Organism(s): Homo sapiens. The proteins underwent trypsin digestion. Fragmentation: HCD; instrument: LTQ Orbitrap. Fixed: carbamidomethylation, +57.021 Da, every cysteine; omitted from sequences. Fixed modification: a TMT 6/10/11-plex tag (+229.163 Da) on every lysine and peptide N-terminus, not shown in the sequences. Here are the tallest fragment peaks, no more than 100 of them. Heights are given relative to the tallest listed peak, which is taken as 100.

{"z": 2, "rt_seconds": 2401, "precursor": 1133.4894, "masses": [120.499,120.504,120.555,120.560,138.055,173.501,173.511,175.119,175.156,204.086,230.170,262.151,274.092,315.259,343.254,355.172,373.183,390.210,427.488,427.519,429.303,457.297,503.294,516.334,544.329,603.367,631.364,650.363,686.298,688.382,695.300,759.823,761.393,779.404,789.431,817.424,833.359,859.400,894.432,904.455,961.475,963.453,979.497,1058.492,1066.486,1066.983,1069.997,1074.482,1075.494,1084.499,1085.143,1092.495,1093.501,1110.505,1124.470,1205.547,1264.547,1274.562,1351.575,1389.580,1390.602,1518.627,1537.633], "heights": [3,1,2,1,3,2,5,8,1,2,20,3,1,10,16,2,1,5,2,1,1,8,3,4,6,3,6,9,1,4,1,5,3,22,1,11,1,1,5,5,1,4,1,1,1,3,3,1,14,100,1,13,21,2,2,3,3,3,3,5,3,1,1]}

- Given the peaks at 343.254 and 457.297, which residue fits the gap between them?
  Between the peaks lies a gap of 114.043, matching asparagine (N), for which the residue mass is 114.043.

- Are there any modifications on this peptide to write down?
  Yes, the following: phosphorylation on S11.

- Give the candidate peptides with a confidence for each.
  INSSGESGDES[+79.9663]DEFLQSR [99%]

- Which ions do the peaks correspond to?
  precursor-H3PO4 2+ at 1084.50 | y6 at 779.40 | tag ion at 230.17 | b1 at 343.25 | y9-H3PO4 at 1092.50 | b6 at 817.42 | a1 at 315.26 | y5 at 650.36 | b2 at 457.30 | y1 at 175.12 | b3 at 544.33 | b4 at 631.36 | y7 at 894.43 | b7 at 904.46 | y3 at 390.21 | a3 at 516.33 | b5 at 688.38 | y8-H3PO4 at 963.45 | y6-H2O at 761.39 | y4 at 503.29 | b10 at 1205.55 | y11-H3PO4 at 1264.55 | y2 at 262.15 | y12-H3PO4 at 1351.58 | b11-H3PO4 at 1274.56 | a4 at 603.37 | y3-NH3 at 373.18 | b13-H3PO4 at 1518.63 | b8 at 961.48 | b9-H2O at 1058.49 | a6 at 789.43 | a2 at 429.30 | y14-H3PO4 at 1537.63

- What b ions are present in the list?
  b1, b2, b3, b4, b5, b6, b7, b8 and b10.